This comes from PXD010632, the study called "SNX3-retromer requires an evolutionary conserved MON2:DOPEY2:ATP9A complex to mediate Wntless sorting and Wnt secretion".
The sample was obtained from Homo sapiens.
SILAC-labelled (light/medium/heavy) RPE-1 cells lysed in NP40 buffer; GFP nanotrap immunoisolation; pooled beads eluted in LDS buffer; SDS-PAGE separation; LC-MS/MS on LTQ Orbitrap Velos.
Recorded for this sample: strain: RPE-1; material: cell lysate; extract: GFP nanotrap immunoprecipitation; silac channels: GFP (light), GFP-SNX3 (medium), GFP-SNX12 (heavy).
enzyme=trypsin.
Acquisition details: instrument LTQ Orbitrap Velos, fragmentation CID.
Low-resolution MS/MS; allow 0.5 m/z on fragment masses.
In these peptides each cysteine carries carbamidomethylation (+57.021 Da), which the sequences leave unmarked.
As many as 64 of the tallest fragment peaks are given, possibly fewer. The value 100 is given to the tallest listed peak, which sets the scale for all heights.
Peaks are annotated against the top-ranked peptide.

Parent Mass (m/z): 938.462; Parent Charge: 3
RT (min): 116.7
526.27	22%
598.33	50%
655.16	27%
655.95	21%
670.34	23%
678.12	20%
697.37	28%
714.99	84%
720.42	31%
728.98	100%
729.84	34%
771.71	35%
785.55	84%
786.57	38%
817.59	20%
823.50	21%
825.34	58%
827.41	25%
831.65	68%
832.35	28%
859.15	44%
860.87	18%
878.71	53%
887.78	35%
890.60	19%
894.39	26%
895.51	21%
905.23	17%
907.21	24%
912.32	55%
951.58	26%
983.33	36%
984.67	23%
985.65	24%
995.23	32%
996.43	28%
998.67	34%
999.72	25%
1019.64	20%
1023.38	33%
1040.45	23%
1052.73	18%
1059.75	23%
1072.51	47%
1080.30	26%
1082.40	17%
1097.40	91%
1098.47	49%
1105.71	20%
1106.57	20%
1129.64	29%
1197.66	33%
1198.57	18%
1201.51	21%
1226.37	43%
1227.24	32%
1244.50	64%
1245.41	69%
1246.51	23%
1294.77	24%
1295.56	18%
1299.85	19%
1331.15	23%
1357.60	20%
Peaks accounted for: 526.27 y4 | 697.37 y6 | 825.34 y8 | 912.32 y9 | 1040.45 y10 | 1097.40 y11 | 1244.50 y12 | 1357.60 y13 | 1072.51 y19(2+) | 1197.66 y21(2+) | 1226.37 y22(2+) | 1299.85 y23(2+) | 890.60 y24(3+) | 983.33 b9 | 598.33 b11(2+) | 655.16 b12(2+) | 728.98 b13(2+) | 785.55 b14(2+) | 859.15 b15(2+) | 887.78 b16(2+) | 951.58 b17(2+) | 995.23 b18(2+) | 1023.38 b19(2+) | 1201.51 b23(2+) | 1294.77 b24(2+) | 670.34 b7 or y13-H2O(2+) | 1098.47 y11 M+1
Top candidate: SGAFGHLFR(+10)PDNFIFGQSGAGNNWAK(+8) (0.99)
PTMs: a heavy SILAC label on R9 and a heavy SILAC label on K26 | Molecular formula: C116[13C]12H179N31[15N]6O35 | Theoretical neutral mass: 2812.3589 Da | Share of listed intensity explained: 51% | Cleavages seen: 19 of 25 | Source protein: Tubulin beta-3 chain (TUBB3, Q13509) | Precursor neutral mass: 2812.364 Da | Residues whose order the peaks leave open: S1-G2, H6-L7, F8-R9, P10-D11, G21-N22, A25-K26